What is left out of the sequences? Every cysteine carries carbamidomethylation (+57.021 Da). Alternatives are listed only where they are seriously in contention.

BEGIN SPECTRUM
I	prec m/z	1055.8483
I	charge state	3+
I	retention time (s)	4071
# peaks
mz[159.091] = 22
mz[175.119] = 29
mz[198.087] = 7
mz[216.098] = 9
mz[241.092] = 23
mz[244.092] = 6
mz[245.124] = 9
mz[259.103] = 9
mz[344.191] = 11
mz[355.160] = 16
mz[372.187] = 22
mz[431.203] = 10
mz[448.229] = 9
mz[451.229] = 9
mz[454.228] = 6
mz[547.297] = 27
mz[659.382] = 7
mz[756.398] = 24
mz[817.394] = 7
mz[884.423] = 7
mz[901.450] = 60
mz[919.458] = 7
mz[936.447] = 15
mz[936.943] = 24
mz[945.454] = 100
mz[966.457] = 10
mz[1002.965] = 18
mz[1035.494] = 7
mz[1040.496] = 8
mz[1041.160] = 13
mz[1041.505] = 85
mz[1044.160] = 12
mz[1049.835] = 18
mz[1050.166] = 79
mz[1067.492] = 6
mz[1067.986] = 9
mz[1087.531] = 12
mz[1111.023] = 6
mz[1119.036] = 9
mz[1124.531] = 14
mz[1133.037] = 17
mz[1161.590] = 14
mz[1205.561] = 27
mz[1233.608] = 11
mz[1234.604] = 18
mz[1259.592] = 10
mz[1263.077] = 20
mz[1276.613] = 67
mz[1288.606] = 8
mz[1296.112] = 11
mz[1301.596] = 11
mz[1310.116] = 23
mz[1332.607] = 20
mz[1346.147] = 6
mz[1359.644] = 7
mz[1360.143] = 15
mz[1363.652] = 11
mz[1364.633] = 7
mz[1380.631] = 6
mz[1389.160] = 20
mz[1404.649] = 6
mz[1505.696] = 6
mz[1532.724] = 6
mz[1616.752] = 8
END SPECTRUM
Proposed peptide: (carb)-TNIIRDYLEDQQGGREFWPQEVWSR
Estimated probability: 99%
Alternatives: nothing close
Molecular formula: C140H205N41O44; Monoisotopic mass: 3164.5064 Da; Precursor error: +5.3 ppm; Share of listed intensity explained: 81%; Source protein: Squalene synthase (FDFT1, P37268); Species: Homo sapiens; Order taken from the database: T1-N2, I4-R5, G13-R15, P19-E21, W23-S24
Interpreted peaks: 159.091: imm(W), 175.119: y_1, 216.098: DQ-CO internal, 241.092: b_2-H2O, 244.092: DQ internal, 245.124: y_2-NH3, 259.103: b_2, 344.191: a_3, 355.160: b_3-NH3, 372.187: b_3, 431.203: y_3-NH3, 448.229: y_3, 451.229: y_7++, 454.228: PQEV internal, 547.297: y_4, 756.398: b_6, 817.394: y_13++, 884.423: y_7-NH3, 901.450: y_7, 919.458: b_7, 936.447: y_15-H2O++, 936.943: y_15-NH3++, 945.454: y_15++, 966.457: b_16++, 1002.965: y_16++, 1049.835: precursor-H2O+++, 1050.166: precursor-NH3+++, 1067.492: y_17++, 1067.986: y_17++ isotope, 1087.531: y_8, 1124.531: b_18-NH3++, 1133.037: b_18++, 1161.590: b_9, 1205.561: y_19++, 1234.604: y_9, 1259.592: b_10-NH3, 1263.077: y_20++, 1276.613: b_10, 1301.596: b_21-NH3++, 1310.116: b_21++, 1332.607: y_21-NH3++, 1359.644: b_22++, 1360.143: b_22++ isotope, 1363.652: y_10, 1389.160: y_22-NH3++, 1532.724: b_12, 1616.752: y_13-NH3

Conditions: Taxon: Homo sapiens. Sample conditions: clinical group: histologically normal; time: fetal; material: testis; extract: basic reversed-phase peptide fractionation; method: basic reversed-phase fractionation, LTQ Orbitrap Elite; fraction: 25. The protease here was trypsin. The method of fragmentation was HCD.